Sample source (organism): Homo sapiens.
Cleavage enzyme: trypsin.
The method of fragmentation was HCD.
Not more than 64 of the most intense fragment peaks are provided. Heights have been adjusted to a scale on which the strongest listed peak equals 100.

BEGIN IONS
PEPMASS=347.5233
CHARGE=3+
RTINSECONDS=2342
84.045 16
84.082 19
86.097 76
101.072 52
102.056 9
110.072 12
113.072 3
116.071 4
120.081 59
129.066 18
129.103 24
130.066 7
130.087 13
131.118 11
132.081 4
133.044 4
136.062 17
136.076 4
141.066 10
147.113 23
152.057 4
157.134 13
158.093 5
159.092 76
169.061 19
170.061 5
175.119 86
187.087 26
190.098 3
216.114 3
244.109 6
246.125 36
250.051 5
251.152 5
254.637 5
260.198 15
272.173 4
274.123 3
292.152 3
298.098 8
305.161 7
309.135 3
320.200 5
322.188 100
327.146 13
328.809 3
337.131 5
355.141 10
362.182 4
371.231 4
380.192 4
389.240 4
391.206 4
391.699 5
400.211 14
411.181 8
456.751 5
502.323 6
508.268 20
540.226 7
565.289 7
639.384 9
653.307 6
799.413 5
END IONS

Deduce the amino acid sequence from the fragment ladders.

The precursor sits at m/z 347.5233 with charge 3+, so the neutral mass is 1039.548 Da.

In the y series, reading runs from the C-terminus and begins at water plus a proton (19.018):
y1 147.113: +128.095 = K
y2 260.198: +113.085 = L/I
y3 389.240: +129.042 = E
y4 502.323: +113.083 = L/I
y5 639.384: +137.061 = H
y6 799.413: +160.029 = C(+57.02)
Beyond the last y ion, up to the whole peptide (MH+): 241.14 = a gap that fits L/I + Q (order open)

The steps fix <241.14>C(+57.02)HLELK, where a mass stands for residues that they leave open. Each L may be isoleucine.

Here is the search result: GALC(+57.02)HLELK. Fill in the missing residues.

GAL accounts for the 241.14 gap (calc. 241.143).
Whole peptide: calculated 1039.548 Da, measured 1039.548.

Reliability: 0.99
Assigned peaks:
* 86.097 = imm. L/I
* 101.072 = a2
* 129.103 = y1-18
* 147.113 = y1
* 84.082 = imm. K-17
* 129.066 = b2
* 84.045 = imm. E-18
* 260.198 = y2
* 400.211 = y6(2+)
* 130.087 = y1-17
* 110.072 = imm. H
* 102.056 = imm. E
* 639.384 = y5
* 411.181 = int(LC(+57.02)H)
* 540.226 = int(C(+57.02)HLE)
* 502.323 = y4
* 391.699 = y6-17(2+)
* 456.751 = y7(2+)
* 799.413 = y6
* 320.200 = y5(2+)
* 362.182 = int(HLE-18)
* 371.231 = y3-18
* 133.044 = imm. C(cam)
* 380.192 = int(HLE)
* 389.240 = y3
* 391.206 = y6-18(2+)